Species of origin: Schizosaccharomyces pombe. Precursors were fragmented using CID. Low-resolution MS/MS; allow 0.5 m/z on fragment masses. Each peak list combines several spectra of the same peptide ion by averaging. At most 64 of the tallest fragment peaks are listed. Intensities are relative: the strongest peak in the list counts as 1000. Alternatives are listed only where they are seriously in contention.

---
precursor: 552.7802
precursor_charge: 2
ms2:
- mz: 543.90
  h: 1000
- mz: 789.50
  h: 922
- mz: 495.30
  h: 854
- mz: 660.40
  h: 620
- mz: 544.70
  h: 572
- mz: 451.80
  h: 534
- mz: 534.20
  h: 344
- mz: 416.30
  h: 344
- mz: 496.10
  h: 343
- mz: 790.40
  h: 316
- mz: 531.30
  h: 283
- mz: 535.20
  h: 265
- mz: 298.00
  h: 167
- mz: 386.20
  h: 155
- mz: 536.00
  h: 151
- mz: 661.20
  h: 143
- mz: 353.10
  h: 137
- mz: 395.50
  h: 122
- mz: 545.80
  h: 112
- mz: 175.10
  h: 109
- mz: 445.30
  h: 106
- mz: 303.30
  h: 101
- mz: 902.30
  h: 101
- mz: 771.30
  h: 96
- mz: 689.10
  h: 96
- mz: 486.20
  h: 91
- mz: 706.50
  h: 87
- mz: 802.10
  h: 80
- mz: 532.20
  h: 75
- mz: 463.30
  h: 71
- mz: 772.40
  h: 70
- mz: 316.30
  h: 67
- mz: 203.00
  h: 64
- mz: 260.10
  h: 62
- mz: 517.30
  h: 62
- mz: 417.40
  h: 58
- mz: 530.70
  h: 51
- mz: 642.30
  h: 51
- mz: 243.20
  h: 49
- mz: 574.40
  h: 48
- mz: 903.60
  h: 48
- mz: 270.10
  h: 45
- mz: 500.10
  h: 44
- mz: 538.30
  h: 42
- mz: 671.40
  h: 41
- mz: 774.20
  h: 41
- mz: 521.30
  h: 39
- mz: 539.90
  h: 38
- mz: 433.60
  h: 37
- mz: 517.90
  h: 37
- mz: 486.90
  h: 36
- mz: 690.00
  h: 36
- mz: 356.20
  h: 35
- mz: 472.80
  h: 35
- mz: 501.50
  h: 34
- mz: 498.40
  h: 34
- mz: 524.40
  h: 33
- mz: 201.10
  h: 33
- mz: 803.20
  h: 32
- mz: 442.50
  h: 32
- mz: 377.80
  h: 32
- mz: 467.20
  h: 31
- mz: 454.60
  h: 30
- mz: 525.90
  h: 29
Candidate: DSIEEDIKR
Assignment confidence: 0.99
Close rivals: none in contention
Elemental formula: C45H77N13O19
Monoisotopic mass: 1103.5459 Da
Matched intensity: 65%
Protein's organism: Schizosaccharomyces pombe
Stretches of unproven order: K8-R9
Fragment ions:
543.90	parent-H2O++
789.50	y6+
495.30	y8++
660.40	y5+
451.80	y7++
416.30	y3+
790.40	y6+ iso1
531.30	y4+
298.00	b3-H2O+
386.20	y6-H2O++
395.50	y6++
175.10	y1+ or a2+
445.30	b4+
303.30	y2+
902.30	y7+
689.10	b6+
802.10	b7+
532.20	y4+ iso1
316.30	b3+
203.00	b2+
417.40	y3+ iso1
642.30	y5-H2O+
574.40	b5+
671.40	b6-H2O+
690.00	b6+ iso1
803.20	b7+ iso1